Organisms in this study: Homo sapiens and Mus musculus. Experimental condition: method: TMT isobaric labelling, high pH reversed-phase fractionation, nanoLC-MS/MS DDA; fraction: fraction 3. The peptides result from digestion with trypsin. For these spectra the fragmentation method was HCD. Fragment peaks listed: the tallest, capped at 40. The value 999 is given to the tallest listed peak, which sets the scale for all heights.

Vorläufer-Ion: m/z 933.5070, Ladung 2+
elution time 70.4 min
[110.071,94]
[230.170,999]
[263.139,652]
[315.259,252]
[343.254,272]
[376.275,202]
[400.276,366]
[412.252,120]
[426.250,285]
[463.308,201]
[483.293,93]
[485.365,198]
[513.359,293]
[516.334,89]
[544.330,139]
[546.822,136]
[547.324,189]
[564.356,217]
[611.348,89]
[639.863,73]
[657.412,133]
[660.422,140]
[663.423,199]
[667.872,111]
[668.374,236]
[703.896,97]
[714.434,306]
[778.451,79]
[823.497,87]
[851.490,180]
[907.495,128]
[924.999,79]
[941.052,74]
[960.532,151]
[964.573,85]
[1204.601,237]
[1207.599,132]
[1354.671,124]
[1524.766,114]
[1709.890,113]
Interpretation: (+229.16)-TNVLGHLQQGGAPTPF
Reliability: almost certain
Elemental formula: C81[13C]4H133N22[15N]O24; Matched intensity: 40%; Cleavage: one end was not made by the enzyme; Order not shown by the fragments: T1-V3, Q9-G11, A12-T14, P15-F16
Assignments: 110.071 -> immonium H, 230.170 -> intact tag, 263.139 -> y(2), 516.334 -> a(3), 544.330 -> b(3), 546.822 -> b(8)^2+, 657.412 -> b(4), 667.872 -> b(11)^2+, 714.434 -> b(5), 823.497 -> a(6), 851.490 -> b(6), 924.999 -> precursor-NH3^2+, 964.573 -> b(7)